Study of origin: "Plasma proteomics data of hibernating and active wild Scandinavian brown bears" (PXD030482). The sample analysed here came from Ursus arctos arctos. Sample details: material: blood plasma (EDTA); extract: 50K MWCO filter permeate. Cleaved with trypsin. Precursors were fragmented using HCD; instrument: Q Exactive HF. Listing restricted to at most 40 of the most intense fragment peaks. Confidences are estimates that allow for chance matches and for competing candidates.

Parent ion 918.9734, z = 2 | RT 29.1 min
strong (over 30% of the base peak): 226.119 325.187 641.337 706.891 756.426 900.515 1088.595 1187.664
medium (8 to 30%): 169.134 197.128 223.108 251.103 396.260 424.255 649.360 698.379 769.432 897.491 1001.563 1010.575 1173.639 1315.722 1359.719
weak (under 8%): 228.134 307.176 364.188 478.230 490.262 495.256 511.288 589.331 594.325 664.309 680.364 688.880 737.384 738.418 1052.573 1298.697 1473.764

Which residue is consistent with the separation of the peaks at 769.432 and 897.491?
A gap of 128.059 fits glutamine (Q), residue mass 128.059.

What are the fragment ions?
641.337 (y6), 769.432 (y7 +K), 897.491 (y8 +Q), 1010.575 (y9 +L), 1173.639 (y10 +Y), 1359.719 (y11 +W), 680.364 (y11^2), 1473.764 (y12 +N), 737.384 (y12^2), 251.103 (b2 +SY), 364.188 (b3 +L), 478.230 (b4 +N), 664.309 (b5 +W), 223.108 (a2)

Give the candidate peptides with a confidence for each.
SYLNWYLQKPGQSPR (confident, 99%)